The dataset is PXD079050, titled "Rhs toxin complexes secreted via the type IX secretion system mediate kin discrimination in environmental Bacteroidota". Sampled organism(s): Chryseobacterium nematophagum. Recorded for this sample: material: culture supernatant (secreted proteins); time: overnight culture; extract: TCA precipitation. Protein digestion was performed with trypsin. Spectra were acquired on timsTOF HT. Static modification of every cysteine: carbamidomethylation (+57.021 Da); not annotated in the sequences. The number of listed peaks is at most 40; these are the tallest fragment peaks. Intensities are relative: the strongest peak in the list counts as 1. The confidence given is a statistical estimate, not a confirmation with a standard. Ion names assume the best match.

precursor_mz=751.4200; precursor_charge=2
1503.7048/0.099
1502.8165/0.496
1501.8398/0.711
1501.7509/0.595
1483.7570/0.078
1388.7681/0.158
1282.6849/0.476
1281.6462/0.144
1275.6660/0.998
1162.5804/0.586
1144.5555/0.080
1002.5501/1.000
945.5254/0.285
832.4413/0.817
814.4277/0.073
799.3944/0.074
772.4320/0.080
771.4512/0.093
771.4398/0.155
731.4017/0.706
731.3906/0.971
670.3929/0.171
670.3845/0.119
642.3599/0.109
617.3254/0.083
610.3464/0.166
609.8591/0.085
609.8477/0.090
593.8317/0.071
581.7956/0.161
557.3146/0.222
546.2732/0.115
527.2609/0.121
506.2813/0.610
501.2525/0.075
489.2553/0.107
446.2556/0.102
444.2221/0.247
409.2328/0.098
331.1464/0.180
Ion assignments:
409.23 y3 +PHR
506.28 y4 +P
731.39 y6 +PQ
832.44 y7 +T
945.53 y8 +I
1002.55 y9 +G
1162.58 y10 +C
581.80 y10++
1275.67 y11 +I
1388.77 y12 +I
557.31 b5
670.39 b6 +I
771.44 b7 +T
489.26 y4-NH3
617.33 y5-NH3
814.43 y7-H2O
1144.56 y10-H2O
1501.84 p
331.15 internal-ICG
Likeliest peptide: IIICGITPQPPHR - 0.99
Mods: only the fixed ones; Calculated monoisotopic mass: 1500.8235 Da; Mass error: +1.3 ppm; Explained intensity: 64%; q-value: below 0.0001; Order taken from the database: P8-Q9, P11-R13